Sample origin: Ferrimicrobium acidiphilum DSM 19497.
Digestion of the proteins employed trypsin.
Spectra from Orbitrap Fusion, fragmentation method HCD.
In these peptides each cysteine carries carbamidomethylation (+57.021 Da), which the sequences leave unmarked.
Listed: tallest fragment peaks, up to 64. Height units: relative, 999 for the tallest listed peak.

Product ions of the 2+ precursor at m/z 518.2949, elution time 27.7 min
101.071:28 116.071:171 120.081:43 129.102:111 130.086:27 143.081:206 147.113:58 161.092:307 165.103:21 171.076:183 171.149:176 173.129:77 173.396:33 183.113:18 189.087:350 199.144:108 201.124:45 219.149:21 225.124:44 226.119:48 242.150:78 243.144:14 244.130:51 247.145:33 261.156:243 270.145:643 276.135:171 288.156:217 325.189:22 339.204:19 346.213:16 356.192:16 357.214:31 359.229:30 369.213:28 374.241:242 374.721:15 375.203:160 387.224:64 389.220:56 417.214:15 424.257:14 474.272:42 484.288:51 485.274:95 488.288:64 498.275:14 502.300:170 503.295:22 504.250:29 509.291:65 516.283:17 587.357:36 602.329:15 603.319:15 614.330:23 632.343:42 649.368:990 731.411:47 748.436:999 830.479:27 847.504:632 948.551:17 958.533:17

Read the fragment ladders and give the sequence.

The precursor ion (m/z 518.2949, charge 2+) has a neutral mass of 1034.575 Da.

From the C-terminus, the y series, with water plus one proton (19.018) as its origin:
y1 147.113: +128.095 = K
y2 261.156: +114.043 = N
y3 374.241: +113.085 = L/I
y4 502.300: +128.059 = Q
y5 649.368: +147.068 = F
y6 748.436: +99.068 = V
y7 847.504: +99.068 = V
y8 948.551: +101.047 = T
Step from the last y ion to MH+: 87.03 = S

The b ladder begins at 1.007 (a proton) and is read from the N-terminus:
b2 189.087: +188.080 = a gap that may be G + M, or S + T (this step gives no order)
b3 288.156: +99.069 = V
b4 387.224: +99.068 = V

The peptide in the match is STVVFQLNK, at 1034.576 Da by calculation. The ladders do not distinguish L from I.

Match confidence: near certain, 99%
Peak identities:
147.113 → y1
261.156 → y2
374.241 → y3
502.300 → y4
649.368 → y5
325.189 → y5^2
748.436 → y6
374.721 → y6^2
847.504 → y7
424.257 → y7^2
948.551 → y8
189.087 → b2
288.156 → b3
387.224 → b4
129.102 → y1-H2O
130.086 → y1-NH3
243.144 → y2-H2O
244.130 → y2-NH3
357.214 → y3-NH3
484.288 → y4-H2O
485.274 → y4-NH3
632.343 → y5-NH3
731.411 → y6-NH3
830.479 → y7-NH3
171.076 → b2-H2O
270.145 → b3-H2O
369.213 → b4-H2O
516.283 → b5-H2O
161.092 → a2
359.229 → a4
509.291 → precursor-H2O^2
171.149 → int. VV-CO
173.129 → int. TV-CO
183.113 → int. TV-H2O
199.144 → int. VV
201.124 → int. TV
219.149 → int. VF-CO
242.150 → int. QL
247.145 → int. VF
276.135 → int. FQ
346.213 → int. VVF
356.192 → int. QLN
375.203 → int. VFQ
389.220 → int. FQL
474.272 → int. VVFQ
488.288 → int. VFQL
101.071 → Imm-Q
120.081 → Imm-F